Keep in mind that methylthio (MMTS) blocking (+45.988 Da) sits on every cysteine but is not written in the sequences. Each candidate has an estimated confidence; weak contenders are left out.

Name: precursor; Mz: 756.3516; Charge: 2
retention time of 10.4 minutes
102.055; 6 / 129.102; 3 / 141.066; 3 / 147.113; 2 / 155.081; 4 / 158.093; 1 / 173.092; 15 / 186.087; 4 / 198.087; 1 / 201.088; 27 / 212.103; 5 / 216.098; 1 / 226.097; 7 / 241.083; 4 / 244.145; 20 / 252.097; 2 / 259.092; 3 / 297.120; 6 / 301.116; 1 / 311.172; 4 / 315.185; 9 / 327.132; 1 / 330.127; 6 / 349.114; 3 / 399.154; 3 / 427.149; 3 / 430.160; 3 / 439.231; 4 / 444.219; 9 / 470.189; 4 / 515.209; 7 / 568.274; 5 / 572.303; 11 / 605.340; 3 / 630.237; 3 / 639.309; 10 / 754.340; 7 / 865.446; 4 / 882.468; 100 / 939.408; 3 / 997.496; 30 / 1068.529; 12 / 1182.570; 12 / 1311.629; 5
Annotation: 102.055 immonium E | 129.102 y1-H2O | 147.113 y1 | 158.093 internal-NA-CO | 173.092 a2 | 186.087 internal-NA | 201.088 b2 | 212.103 internal-PN | 241.083 internal-EE-H2O | 259.092 internal-EE | 301.116 internal-NAD | 311.172 internal-PNV | 327.132 internal-DPN | 330.127 b3 | 427.149 b4-NH3 | 430.160 internal-ENAD | 439.231 internal-PNVQ | 515.209 b5 | 568.274 internal-PNVQE | 572.303 y5 | 630.237 b6 | 639.309 internal-PNVQEA | 865.446 y8-NH3 | 882.468 y8 | 997.496 y9 | 1068.529 y10 | 1182.570 y11 | 1311.629 y12
Top candidate: AEENADPNVQEAPK - confident, 99%
Error: -0.9 ppm

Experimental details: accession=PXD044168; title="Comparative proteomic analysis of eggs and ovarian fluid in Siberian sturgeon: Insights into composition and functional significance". The sample was prepared from Acipenser baerii. Comparative proteomic study of eggs and ovarian fluid collected from the same five hormonally stimulated Siberian sturgeon females in the spawning season. The aim was to characterise the protein composition of both materials and identify differentially abundant proteins and their functions. The peptides result from digestion with trypsin. Acquisition was done on Orbitrap Exploris 480.